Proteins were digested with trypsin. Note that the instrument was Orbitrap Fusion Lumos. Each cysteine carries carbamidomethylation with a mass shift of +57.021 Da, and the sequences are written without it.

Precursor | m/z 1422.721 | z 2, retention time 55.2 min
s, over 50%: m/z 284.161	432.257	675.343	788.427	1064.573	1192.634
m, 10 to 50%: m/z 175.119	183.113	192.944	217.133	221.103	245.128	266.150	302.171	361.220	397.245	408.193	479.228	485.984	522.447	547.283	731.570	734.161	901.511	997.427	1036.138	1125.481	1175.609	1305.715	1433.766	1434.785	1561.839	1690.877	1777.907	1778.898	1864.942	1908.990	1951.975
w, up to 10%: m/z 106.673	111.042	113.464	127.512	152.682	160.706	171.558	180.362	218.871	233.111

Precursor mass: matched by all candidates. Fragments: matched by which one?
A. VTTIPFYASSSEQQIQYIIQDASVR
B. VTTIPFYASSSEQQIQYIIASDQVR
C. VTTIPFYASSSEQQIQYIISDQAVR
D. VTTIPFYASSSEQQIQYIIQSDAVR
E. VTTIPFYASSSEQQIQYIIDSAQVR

A

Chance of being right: 0.99
Annotation: 175.119 [y1], 183.113 [b2-H2O], 217.133 [internal PF-CO], 245.128 [internal PF], 284.161 [b3-H2O], 302.171 [b3], 361.220 [y3], 397.245 [b4-H2O], 408.193 [internal PFY], 432.257 [y4], 479.228 [internal PFYA], 547.283 [y5], 675.343 [y6], 788.427 [y7], 901.511 [y8], 1064.573 [y9], 1175.609 [y10-NH3], 1192.634 [y10], 1305.715 [y11], 1433.766 [y12], 1561.839 [y13], 1690.877 [y14], 1777.907 [y15], 1778.898 [y15+i], 1864.942 [y16], 1951.975 [y17]